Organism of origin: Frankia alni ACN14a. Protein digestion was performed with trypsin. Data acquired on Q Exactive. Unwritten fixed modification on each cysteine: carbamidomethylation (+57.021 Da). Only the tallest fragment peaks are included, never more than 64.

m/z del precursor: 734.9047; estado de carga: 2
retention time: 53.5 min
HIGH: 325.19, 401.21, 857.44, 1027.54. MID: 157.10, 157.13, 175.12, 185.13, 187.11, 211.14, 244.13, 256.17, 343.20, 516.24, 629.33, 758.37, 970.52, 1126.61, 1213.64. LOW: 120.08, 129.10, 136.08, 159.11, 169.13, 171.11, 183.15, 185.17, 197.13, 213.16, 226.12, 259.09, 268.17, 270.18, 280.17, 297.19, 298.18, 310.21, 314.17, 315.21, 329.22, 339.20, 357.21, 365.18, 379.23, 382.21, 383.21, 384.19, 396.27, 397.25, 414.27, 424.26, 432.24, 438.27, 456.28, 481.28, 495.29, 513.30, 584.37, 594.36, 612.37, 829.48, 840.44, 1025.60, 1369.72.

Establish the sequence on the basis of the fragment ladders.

Precursor at m/z 734.9047 and 2+, hence neutral mass 1467.795 Da.

y series read C-terminus first; origin at water plus a proton (19.018):
y1 175.12: +156.10 = R
y3 401.21: +226.09 = tentatively E + P, order unknown
y4 516.24: +115.03 = D
y5 629.33: +113.09 = L/I
y6 758.37: +129.04 = E
y7 857.44: +99.07 = V
y8 970.52: +113.08 = L/I
y9 1027.54: +57.02 = G
y10 1126.61: +99.07 = V
y11 1213.64: +87.03 = S
y13 1369.72: +156.08 = tentatively G + V, order unknown
Between the last y ion and the whole peptide (MH+): 99.08 = V

b series | from N-terminus | start H+ (1.007):
b? 157.10: +156.09 = tentatively R, or G + V, order unknown
b? 256.17: +99.07 = V
b? 343.20: +87.03 = S
b? 612.37: +269.17 = tentatively L/I + R, order unknown

Between the cleavages of b 157.10 and y 1369.72, by the precursor mass: 57.01 = G

Reading, N- to C-terminus: VGVSVGLVELD(226.09 Da)R (unresolved stretches are given as masses). Each L may be isoleucine.

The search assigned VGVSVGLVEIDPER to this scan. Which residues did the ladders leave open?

226.09 = PE (calculated 226.095)
Peptide mass: 1467.793 Da (calculated).

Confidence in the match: firm, 99%
Assigned peaks: 175.12 y1, 401.21 y3, 516.24 y4, 629.33 y5, 758.37 y6, 857.44 y7, 970.52 y8, 1027.54 y9, 1126.61 y10, 1213.64 y11, 1369.72 y13, 157.10 b2, 256.17 b3, 343.20 b4, 612.37 b7, 383.21 y3-H2O, 384.19 y3-NH3, 325.19 b4-H2O, 424.26 b5-H2O, 481.28 b6-H2O, 594.36 b7-H2O, 129.10 a2, 584.37 a7, 159.11 int(VS-CO), 171.11 int(GL), 185.17 int(LV-CO), 187.11 int(VS), 213.16 int(LV), 226.12 int(GVS-H2O), 244.13 int(GVS), 270.18 int(VGL), 357.21 int(SVGL)